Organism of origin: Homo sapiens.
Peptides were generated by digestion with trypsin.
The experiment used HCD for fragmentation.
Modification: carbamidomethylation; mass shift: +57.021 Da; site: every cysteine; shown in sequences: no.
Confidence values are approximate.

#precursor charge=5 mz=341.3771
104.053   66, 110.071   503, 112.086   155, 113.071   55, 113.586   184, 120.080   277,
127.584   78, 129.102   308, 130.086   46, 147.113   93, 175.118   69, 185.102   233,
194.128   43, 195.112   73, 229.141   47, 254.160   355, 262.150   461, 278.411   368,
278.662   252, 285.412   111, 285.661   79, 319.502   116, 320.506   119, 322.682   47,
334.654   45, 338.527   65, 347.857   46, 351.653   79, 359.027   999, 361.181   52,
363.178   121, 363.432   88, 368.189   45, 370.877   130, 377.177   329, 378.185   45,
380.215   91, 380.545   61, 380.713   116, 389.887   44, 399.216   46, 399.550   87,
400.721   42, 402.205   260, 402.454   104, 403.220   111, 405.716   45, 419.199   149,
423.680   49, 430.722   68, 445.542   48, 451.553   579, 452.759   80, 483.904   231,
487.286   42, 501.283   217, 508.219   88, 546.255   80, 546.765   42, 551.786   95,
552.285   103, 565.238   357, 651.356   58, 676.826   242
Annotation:
y1 +R: 175.118
y2 +S: 262.150
y3 +D: 377.177
y4 +M: 508.219
y5 +G: 565.238
y6^2 +H: 351.653
y8^2 +SG: 423.680
y12^3: 419.199
y13^2 +P: 676.826
y13^3: 451.553
y14^3 +P: 483.904
b2 +PR: 254.160
b2^2: 127.584
b10^2: 501.283
b11^3 +H: 380.215
b12^3 +G: 399.216
b6-17^2: 322.682
int. PP: 195.112
immonium M: 104.053
immonium H: 110.071
immonium R-17: 112.086
Assignment: PRPPGRPVSGHGMDSR
How sure: 99%
PTMs: none; Calculated monoisotopic mass: 1701.8482 Da; Precursor error: +0.6 ppm; Protein match: Dual specificity mitogen-activated protein kinase kinase 2 (MAP2K2, P36507); Taxon: Homo sapiens; Residues the ladder does not order: P1-R2, G5-V8, S9-G10